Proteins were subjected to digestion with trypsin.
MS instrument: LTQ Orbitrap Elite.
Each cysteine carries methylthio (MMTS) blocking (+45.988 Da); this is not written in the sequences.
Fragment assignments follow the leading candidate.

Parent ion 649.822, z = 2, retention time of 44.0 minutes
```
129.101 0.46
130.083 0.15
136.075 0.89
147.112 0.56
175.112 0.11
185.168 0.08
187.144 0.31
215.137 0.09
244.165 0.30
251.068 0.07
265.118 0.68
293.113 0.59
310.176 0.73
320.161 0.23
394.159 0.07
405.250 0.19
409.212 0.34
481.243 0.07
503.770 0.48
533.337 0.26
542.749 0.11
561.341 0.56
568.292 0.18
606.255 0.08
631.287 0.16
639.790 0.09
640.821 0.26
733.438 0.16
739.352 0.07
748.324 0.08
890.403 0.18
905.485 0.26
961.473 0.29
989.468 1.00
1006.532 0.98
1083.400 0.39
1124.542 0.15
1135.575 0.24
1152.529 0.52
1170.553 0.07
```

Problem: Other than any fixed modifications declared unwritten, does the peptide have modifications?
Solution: No, none.

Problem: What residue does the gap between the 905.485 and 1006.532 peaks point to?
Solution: The residue matching the gap of 101.047 is threonine (T), residue mass 101.048.

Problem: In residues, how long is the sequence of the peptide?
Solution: Residues: 11.

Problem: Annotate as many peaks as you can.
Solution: b9 at 989.47, y9 at 1006.53, imm. Y at 136.08, y2 at 310.18, a2 at 265.12, b2 at 293.11, y1 at 147.11, b10 at 1152.53, y9++ at 503.77, y1-H2O at 129.10, a9 at 961.47, y8 at 905.49, p-H2O++ at 640.82, y10 at 1135.58, b8 at 890.40, y10++ at 568.29, y6 at 733.44, a10 at 1124.54, b3 at 394.16

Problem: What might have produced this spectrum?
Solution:
  YETGDRPAVYK: 0.99

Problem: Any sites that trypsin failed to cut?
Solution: None present.

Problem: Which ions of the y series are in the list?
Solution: y1, y2, y6, y8, y9 and y10.

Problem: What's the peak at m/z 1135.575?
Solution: m/z 1135.575 is labelled y10, which refers to the last 10 residues (ETGDRPAVYK), charge 1+.

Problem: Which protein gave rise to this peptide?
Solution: F-BAR domain-containing protein (HPBE_LOCUS9834, A0A3P7ZEG5), residues 1371 to 1381.